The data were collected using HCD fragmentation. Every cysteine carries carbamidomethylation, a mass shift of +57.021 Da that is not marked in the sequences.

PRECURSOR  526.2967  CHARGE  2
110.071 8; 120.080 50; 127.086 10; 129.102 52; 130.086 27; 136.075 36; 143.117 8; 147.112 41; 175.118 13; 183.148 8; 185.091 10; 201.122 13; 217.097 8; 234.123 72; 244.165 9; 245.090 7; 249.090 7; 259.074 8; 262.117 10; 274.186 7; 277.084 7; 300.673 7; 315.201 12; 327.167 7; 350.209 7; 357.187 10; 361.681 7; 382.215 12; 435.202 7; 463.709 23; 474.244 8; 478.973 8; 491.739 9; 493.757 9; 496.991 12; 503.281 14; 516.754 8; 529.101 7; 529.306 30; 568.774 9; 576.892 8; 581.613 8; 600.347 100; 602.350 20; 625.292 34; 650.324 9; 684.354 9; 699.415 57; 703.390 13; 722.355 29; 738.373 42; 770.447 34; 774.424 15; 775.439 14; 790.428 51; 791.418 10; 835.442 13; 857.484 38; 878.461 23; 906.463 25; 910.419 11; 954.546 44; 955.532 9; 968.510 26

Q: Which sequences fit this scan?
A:
1. PPSAVAERPK (confident)

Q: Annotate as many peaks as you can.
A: 129.102 is y1-H2O | 130.086 is y1-NH3 | 147.112 is y1 | 244.165 is y2 | 300.673 is y5 2+ | 350.209 is y6 2+ | 357.187 is internal AER | 529.306 is y4 | 600.347 is y5 | 699.415 is y6 | 770.447 is y7 | 790.428 is b8-H2O | 857.484 is y8 | 954.546 is y9

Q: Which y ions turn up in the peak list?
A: y1, y2, y4, y5, y6, y7, y8 and y9.